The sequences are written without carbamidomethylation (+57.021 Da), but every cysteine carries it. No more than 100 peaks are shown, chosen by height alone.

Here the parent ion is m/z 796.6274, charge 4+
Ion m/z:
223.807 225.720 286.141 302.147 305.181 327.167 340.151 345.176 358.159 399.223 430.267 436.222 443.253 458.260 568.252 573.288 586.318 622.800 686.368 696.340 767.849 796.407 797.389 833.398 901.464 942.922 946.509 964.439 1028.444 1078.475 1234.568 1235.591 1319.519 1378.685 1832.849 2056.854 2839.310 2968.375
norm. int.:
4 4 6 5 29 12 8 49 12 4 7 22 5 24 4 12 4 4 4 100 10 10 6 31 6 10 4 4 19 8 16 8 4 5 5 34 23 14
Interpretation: SKEIDISGAKVGDSFDYHCQLHPYMTGK (probable, 90%)
Monoisotopic mass: 3182.4801 Da; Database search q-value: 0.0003; Taxon: Nitrososphaera viennensis; Neutral mass: 3182.480 Da
Assigned peaks: 305.181 y3, 436.222 y4, 696.340 y6, 833.398 y7, 1234.568 y10, 767.849 y12^2, 1028.444 y17^2, 2839.310 y25, 2968.375 y26, 345.176 b3, 458.260 b4, 573.288 b5, 686.368 b6, 901.464 b9, 327.167 b3-H2O, 1235.591 b22-H2O^2, 430.267 a4, 340.151 internal EID-H2O, 358.159 internal EID

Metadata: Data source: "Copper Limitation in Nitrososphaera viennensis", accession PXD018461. The sample originates from Nitrososphaera viennensis EN76. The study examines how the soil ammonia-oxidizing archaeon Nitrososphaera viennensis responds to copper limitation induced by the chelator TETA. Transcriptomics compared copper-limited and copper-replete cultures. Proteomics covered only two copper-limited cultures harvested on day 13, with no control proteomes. Sample details: strain: EN76; material: cells; treatment: copper limitation (TETA chelator); time: 13 days; extract: TRIzol protein extract. The peptides result from digestion with trypsin. MS instrument: Q Exactive Plus. The peak lists were processed by MaxQuant, which moves fragments of known charge to their 1+ m/z.